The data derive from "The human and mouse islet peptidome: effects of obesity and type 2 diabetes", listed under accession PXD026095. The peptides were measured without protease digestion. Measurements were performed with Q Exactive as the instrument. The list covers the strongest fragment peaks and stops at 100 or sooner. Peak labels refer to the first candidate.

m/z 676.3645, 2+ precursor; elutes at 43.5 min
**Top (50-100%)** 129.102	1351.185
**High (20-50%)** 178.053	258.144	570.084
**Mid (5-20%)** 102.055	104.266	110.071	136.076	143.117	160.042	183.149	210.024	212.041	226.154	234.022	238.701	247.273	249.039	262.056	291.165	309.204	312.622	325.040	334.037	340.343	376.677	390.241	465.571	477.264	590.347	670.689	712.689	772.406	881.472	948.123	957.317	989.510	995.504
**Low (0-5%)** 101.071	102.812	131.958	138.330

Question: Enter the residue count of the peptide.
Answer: Number of residues: 13.

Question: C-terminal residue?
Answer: S (serine).

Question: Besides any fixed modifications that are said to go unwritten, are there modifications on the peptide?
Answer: No reportable modification.

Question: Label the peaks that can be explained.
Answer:
101.071: Q immonium
136.076: Y immonium
258.144: b3
291.165: y3
390.241: y4
477.264: y5
590.347: y6
881.472: y8
995.504: y9

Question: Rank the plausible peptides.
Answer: SGLVNYQISVKGS
Posterior probability: 0.99

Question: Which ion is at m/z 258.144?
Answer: The ion observed at m/z 258.144 is b3. It represents the first 3 residues (SGL), charge 1+.

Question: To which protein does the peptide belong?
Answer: Beta-glucuronidase (GUSB, P08236, Homo sapiens), residues 241 to 253.

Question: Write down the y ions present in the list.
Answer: y3, y4, y5, y6, y8 and y9.

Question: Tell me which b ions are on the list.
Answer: b3.